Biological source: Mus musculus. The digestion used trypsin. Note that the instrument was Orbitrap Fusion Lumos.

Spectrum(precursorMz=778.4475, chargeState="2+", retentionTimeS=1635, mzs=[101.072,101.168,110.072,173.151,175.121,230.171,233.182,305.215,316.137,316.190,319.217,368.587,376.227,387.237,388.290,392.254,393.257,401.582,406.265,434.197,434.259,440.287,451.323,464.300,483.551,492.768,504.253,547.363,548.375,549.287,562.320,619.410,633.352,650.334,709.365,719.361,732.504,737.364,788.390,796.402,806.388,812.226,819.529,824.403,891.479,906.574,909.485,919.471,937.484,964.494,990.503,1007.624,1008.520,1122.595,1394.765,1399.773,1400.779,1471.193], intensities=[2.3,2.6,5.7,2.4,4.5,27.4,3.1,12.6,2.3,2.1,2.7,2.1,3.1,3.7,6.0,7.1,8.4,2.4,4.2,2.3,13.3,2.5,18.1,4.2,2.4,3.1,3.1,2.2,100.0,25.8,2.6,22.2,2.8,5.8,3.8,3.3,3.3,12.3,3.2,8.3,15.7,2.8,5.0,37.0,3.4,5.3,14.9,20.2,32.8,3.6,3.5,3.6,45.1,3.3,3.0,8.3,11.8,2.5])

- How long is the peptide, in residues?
  Its length is 9 residues.

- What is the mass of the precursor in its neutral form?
  1554.880 Da, which is the difference m/z − 1.00728 multiplied by 2.

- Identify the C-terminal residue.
  Lysine, K.

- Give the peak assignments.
  305.215 -> whole tag, 406.265 -> a1, 434.259 -> b1, 451.323 -> y1, 548.375 -> y2, 549.287 -> b2, 619.410 -> y3, 650.334 -> b3, 719.361 -> b4-18, 732.504 -> y4, 737.364 -> b4, 796.402 -> a5, 806.388 -> b5-18, 819.529 -> y5, 824.403 -> b5, 909.485 -> a6, 919.471 -> b6-18, 937.484 -> b6, 990.503 -> b7-18, 1008.520 -> b7

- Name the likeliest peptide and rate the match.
  [TMTpro]-EDTSSLAPK[TMTpro] 0.99

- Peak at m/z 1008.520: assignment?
  At m/z 1008.520: b7, corresponding to the first 7 residues (EDTSSLA), charge 1+.

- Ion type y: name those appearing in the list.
  y1, y2, y3, y4 and y5.

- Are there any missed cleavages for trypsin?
  It has none.

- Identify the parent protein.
  Major facilitator superfamily domain-containing protein 4A (Mfsd4a, Q6PDC8), residues 269 to 277.